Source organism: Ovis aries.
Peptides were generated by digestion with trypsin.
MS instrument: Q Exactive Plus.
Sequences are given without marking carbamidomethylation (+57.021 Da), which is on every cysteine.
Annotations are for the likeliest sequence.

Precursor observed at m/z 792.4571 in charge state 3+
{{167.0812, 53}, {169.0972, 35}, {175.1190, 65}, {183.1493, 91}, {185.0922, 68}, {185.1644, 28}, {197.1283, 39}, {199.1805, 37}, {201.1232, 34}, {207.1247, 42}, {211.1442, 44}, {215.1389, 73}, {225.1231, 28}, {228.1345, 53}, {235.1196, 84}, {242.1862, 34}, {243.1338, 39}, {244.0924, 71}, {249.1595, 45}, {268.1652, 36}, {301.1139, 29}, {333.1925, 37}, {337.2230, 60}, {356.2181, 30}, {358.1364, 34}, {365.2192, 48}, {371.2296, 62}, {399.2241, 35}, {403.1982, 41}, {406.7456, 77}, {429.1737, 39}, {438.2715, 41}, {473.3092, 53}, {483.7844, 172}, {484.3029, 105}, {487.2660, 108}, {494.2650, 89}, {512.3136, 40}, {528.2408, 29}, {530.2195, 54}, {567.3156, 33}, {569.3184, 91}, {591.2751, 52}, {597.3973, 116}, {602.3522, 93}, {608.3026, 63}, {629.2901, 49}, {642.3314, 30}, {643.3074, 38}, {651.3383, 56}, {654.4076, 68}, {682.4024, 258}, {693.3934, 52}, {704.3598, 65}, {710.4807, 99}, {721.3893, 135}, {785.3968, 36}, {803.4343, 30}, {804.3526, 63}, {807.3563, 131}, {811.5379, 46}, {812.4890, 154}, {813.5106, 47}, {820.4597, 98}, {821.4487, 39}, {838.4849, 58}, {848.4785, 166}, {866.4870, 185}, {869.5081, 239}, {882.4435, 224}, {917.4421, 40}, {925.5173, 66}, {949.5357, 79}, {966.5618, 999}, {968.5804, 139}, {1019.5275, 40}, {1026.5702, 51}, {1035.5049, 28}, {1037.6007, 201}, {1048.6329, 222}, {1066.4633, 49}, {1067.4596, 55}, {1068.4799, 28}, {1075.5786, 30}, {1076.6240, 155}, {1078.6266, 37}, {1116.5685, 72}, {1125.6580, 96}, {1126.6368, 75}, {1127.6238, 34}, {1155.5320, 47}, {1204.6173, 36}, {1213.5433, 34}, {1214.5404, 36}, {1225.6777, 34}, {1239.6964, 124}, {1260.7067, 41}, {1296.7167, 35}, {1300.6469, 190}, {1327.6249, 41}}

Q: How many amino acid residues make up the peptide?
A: Number of residues: 23.

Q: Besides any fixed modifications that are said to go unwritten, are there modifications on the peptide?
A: No, there is none to report.

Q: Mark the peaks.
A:
  473.3092 y4
  602.3522 y5 +E
  812.4890 y7 +PI
  406.7456 y7++
  869.5081 y8 +G
  966.5618 y9 +P
  483.7844 y9++
  1037.6007 y10 +A
  242.1862 b2 +IK
  371.2296 b3 +E
  597.3973 b5 +II
  710.4807 b6 +I
  811.5379 b7 +T
  1125.6580 b11
  1239.6964 b12 +N
  949.5357 y9-NH3
  244.0924 GGE internal
  268.1652 VAP internal
  301.1139 GEN internal
  356.2181 EII internal
  358.1364 GGEN internal
  365.2192 PGPI internal
  494.2650 PGPIE internal
  567.3156 PIENL internal
  608.3026 PGPIEN internal

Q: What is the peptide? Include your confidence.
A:
#1 IKEIIITAGGENVAPGPIENLVK [confident]